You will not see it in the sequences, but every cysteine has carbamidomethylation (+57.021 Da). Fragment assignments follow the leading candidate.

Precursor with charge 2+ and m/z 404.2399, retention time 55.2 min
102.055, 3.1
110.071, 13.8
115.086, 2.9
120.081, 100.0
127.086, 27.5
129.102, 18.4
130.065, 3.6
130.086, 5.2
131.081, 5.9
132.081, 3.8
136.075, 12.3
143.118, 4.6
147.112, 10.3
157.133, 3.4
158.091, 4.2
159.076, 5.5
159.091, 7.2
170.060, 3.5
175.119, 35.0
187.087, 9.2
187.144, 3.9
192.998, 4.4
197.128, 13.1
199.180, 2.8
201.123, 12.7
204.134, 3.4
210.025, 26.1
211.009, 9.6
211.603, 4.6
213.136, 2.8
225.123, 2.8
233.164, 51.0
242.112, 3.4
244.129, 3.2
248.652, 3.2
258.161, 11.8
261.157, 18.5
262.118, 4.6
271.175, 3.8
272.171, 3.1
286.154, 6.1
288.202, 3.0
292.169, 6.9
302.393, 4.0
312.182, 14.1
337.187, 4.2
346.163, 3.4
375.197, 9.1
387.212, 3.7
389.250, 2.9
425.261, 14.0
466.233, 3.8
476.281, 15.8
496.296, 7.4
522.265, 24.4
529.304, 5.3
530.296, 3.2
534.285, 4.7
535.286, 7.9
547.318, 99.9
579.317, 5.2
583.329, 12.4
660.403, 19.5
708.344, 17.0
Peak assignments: y1 +K = 147.11, y6 = 660.40, b2 +FI = 261.16, b3 +K = 389.25, b4 +S = 476.28, b5 +A = 547.32, y1-H2O = 129.10, y1-NH3 = 130.09, y2-NH3 = 244.13, b5-H2O = 529.30, b5-NH3 = 530.30, a2 = 233.16, SA-CO internal = 131.08, SA internal = 159.08, imm. F = 120.08
Potential peptides:
1) FIKSANK (good)
PTMs: none; Molecular formula: C37H62N10O10; Calculated mass: 806.4650 Da; Share of listed intensity explained: 48%; Backbone bonds with an ion: 6 of 6; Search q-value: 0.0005

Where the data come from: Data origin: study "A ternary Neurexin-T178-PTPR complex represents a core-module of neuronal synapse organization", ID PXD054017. Organisms in this study: Mus musculus and Rattus norvegicus. Experimental condition: material: brain membrane fraction; treatment: none (input membranes); method: Q Exactive HF-X, HCD top25. For digestion, trypsin was used. The method of fragmentation was HCD.